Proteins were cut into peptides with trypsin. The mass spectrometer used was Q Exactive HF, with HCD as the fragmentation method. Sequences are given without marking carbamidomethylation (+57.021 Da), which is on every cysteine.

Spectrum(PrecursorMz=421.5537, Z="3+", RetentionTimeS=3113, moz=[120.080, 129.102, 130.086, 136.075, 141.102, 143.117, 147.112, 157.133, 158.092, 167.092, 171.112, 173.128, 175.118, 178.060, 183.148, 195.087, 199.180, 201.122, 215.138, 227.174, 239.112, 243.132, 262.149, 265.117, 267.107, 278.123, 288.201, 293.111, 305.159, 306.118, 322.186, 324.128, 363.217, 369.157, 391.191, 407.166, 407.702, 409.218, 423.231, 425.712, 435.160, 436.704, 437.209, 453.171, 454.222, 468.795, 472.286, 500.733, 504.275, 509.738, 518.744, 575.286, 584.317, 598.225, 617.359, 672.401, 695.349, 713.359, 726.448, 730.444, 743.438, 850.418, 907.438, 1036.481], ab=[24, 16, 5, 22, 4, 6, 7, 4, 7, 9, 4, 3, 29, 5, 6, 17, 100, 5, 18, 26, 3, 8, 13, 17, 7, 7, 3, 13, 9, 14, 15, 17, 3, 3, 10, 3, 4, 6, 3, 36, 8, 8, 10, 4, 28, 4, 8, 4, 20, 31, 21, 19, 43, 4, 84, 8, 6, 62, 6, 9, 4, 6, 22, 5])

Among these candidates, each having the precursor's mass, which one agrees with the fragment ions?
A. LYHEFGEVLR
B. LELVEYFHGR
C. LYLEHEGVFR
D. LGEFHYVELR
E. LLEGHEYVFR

E: LLEGHEYVFR. How many b and y ions does each candidate match? 3 for A, 5 for B, 4 for C, 4 for D and 12 for E.

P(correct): 0.99
Annotated peaks: 199.180 a2; 713.359 y5; 584.317 y4; 425.712 y6(2+); 509.738 y8-18(2+); 175.118 y1; 454.222 y7(2+); 227.174 b2; 120.080 imm. F; 907.438 y7; 136.075 imm. Y; 518.744 y8(2+); 575.286 y9(2+); 215.138 LE-28 internal; 324.128 EGH internal; 265.117 EY-28 internal; 195.087 GH internal; 322.186 y2; 306.118 EGH-18 internal; 293.111 EY internal; 437.209 LEGH internal; 305.159 y2-17; 167.092 GH-28 internal; 243.132 LE internal; 158.092 y1-17; 267.107 HE internal; 850.418 y6; 695.349 y5-18; 1036.481 y8; 453.171 EGHE internal; 239.112 HE-28 internal